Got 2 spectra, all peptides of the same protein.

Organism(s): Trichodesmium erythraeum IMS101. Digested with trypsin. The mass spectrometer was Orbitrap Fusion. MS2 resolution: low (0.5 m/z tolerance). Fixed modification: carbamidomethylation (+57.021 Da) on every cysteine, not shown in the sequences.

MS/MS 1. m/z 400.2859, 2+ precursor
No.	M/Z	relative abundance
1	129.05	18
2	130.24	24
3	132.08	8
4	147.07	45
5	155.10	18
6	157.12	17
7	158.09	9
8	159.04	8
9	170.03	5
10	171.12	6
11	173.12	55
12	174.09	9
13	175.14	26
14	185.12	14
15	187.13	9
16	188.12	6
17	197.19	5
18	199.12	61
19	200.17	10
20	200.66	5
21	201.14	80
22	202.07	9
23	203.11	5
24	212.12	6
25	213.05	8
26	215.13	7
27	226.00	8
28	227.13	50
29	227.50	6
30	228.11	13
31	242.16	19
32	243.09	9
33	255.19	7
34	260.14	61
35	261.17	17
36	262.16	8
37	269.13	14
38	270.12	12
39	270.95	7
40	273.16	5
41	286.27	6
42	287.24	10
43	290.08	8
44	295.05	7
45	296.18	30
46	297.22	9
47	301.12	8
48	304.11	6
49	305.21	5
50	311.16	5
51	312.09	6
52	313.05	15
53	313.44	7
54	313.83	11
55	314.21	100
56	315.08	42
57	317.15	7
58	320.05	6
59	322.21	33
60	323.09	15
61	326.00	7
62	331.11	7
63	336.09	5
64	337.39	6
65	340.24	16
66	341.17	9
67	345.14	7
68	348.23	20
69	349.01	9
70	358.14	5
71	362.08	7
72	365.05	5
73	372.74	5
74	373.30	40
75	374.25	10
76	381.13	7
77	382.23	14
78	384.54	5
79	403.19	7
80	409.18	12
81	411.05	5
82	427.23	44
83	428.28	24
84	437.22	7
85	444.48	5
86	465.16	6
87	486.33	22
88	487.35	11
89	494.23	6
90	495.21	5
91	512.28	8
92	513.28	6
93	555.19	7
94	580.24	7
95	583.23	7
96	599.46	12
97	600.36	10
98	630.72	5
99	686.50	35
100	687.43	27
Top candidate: LSILIIK
Est. probability: 99%
Competing matches: none in contention
Peaks accounted for: 129.05 (y1-H2O); 147.07 (y1); 173.12 (a2); 201.14 (b2); 242.16 (y2-H2O); 260.14 (y2); 286.27 (a3); 296.18 (b3-H2O); 314.21 (b3); 373.30 (y3); 374.25 (y3 M+1); 409.18 (b4-H2O); 427.23 (b4); 486.33 (y4); 599.46 (y5); 686.50 (y6)

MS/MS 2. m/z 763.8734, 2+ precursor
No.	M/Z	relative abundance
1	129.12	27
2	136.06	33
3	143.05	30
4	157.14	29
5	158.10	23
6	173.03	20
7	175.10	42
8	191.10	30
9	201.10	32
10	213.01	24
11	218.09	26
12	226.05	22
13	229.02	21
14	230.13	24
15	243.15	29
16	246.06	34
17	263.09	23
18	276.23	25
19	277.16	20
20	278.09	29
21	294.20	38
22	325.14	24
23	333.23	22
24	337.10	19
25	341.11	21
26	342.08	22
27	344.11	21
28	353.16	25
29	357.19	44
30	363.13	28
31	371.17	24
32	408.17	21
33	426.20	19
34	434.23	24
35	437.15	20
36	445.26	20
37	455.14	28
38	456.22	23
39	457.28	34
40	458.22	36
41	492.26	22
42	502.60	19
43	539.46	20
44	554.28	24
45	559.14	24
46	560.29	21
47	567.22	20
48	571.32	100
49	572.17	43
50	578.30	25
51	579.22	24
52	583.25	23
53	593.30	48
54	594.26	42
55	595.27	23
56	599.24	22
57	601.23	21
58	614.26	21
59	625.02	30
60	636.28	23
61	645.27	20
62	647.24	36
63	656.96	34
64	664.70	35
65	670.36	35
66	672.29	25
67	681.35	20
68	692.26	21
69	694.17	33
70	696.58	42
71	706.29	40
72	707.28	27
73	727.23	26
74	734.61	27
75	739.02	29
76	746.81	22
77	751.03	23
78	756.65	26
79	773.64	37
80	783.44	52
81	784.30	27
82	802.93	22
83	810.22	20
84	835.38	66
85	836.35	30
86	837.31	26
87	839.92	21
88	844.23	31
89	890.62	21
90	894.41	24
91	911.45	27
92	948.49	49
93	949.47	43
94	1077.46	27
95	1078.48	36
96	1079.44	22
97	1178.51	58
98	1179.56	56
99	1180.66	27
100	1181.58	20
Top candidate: MNQNQQLVNYFK
Est. probability: 99%
Competing matches: none in contention
Peaks accounted for: 129.12 (y1-H2O); 136.06 (immonium Y); 218.09 (a2); 229.02 (b2-NH3); 246.06 (b2); 276.23 (y2-H2O); 294.20 (y2); 357.19 (b3-NH3); 457.28 (y3); 554.28 (y4-NH3); 571.32 (y4); 572.17 (y4 M+1); 599.24 (b5-NH3); 670.36 (y5); 783.44 (y6); 784.30 (y6 M+1); 911.45 (y7)

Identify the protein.
Uncharacterized protein (Tery_3109, Q10ZT2).

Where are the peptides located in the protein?
MNQNQQLVNYFK (1-12), LSILIIK (87-93).

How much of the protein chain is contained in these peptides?
They cover 19 of 210 residues (9%).